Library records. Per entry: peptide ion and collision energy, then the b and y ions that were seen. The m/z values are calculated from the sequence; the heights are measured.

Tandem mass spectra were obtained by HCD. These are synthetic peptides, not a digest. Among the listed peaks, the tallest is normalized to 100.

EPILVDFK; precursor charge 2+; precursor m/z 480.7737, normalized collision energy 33
147.11 31 y1
294.18 100 y2
409.21 40 y3
508.28 36 y4
621.36 40 y5
734.44 21 y6

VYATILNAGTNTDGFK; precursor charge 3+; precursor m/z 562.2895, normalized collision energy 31
147.11 34 y1
176.10 1 y3^2+
263.14 91 b2
294.18 10 y2
334.18 28 b3
341.16 5 y6^2+
351.20 59 y3
391.69 1 y7^2+
435.22 29 b4
455.72 2 y9^2+
466.23 26 y4
512.74 1 y10^2+
548.31 32 b5
567.28 30 y5
569.28 5 y11^2+
661.39 6 b6
681.32 71 y6
775.43 5 b7
782.37 44 y7
839.39 100 y8
846.47 1 b8
903.49 6 b9
910.43 35 y9
1024.47 17 y10
1137.55 10 y11
1250.64 3 y12
1351.69 1 y13

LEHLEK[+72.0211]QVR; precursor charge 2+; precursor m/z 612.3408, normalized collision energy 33
175.12 15 y1
243.13 7 b2
274.19 4 y2
380.19 36 b3
402.25 6 y3
422.75 1 y6^2+
475.75 1 b7^2+
491.28 100 y7^2+
493.28 5 b4
555.80 10 y8^2+
602.36 21 y4
622.32 4 b5
731.40 65 y5
822.44 3 b6
844.49 78 y6
950.49 2 b7
981.55 28 y7
1049.56 2 b8

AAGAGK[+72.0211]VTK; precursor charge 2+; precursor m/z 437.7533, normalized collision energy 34
143.08 85 b2
200.10 39 b3
248.16 31 y2
347.23 37 y3
604.37 70 y5
675.40 31 y6
732.43 100 y7

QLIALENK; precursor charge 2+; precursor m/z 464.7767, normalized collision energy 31
147.11 39 y1
242.15 29 b2
261.16 62 y2
287.66 1 y5^2+
355.23 9 b3
390.20 33 y3
400.75 1 y7^2+
426.27 2 b4
503.28 46 y4
539.36 1 b5
574.32 100 y5
687.40 58 y6
782.44 5 b7
800.49 6 y7

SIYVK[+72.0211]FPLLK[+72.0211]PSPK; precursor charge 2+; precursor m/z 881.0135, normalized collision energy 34
147.11 8 y1
201.12 34 b2
244.17 20 y2
331.20 5 y3
364.19 54 b3
428.25 51 y4
463.26 36 b4
476.30 6 y8^2+
628.37 19 y5
663.37 4 b5
741.45 11 y6
854.53 7 y7
951.59 100 y8
1098.66 64 y9
1298.77 27 y10
1397.84 8 y11
1560.90 4 y12

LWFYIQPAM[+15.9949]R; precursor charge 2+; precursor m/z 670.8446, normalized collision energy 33
175.12 100 y1
300.17 71 b2
447.24 24 b3
490.24 44 y4
618.30 28 y5
731.39 34 y6
894.45 26 y7
1019.53 69 b8
1041.52 57 y8

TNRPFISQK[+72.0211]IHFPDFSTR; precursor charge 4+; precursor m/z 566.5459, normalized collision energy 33
175.12 17 y1
216.10 9 b2
235.13 3 b4^2+
276.17 2 y2
308.66 6 b5^2+
361.68 11 y6^2+
363.20 8 y3
365.21 4 b6^2+
372.20 19 b3
408.72 5 b7^2+
469.25 3 b4
503.74 12 y8^2+
510.27 43 y4
560.28 7 y9^2+
616.32 100 b5
625.29 10 y5
660.34 30 y10^2+
683.36 5 y16^3+
697.88 3 b11^2+
721.38 11 y17^3+
722.35 95 y6
724.37 9 y11^2+
729.40 25 b6
767.89 56 y12^2+
816.44 4 b7
824.43 5 y13^2+
869.42 50 y7
944.49 4 b8
1006.47 55 y8
1119.56 18 y9
1319.67 4 y10

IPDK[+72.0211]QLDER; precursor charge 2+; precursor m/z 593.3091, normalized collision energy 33
175.12 35 y1
211.14 3 b2
304.16 59 y2
326.17 2 b3
419.19 11 y3
430.73 2 y6^2+
488.24 3 y7^2+
526.29 2 b4
532.27 11 y4
536.77 100 y8^2+
654.35 4 b5
660.33 13 y5
860.45 23 y6
882.46 5 b7
975.47 45 y7
1072.53 32 y8

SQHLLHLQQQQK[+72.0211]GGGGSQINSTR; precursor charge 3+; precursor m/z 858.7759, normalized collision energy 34
175.12 27 y1
216.10 14 b2
353.16 18 b3
358.70 4 b6^2+
363.20 4 y3
466.24 10 b4
477.24 16 y4
543.30 16 b9^2+
579.32 10 b5
590.33 6 y5
607.33 15 b10^2+
716.38 13 b6
718.38 9 y6
805.42 5 y7
829.47 10 b7
862.44 9 y8
919.46 13 y9
957.53 14 b8
976.48 28 y10
1033.50 100 y11
1085.59 10 b9
1213.64 12 b10
1233.62 35 y12
1341.70 8 b11
1361.68 12 y13
1489.74 6 y14

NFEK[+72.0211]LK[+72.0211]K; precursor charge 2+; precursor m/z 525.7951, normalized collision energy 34
147.11 41 y1
262.12 24 b2
330.72 5 y4^2+
347.23 72 y2
391.16 12 b3
460.31 50 y3
468.77 10 y6^2+
591.28 6 b4
660.43 74 y4
789.47 100 y5
936.54 11 y6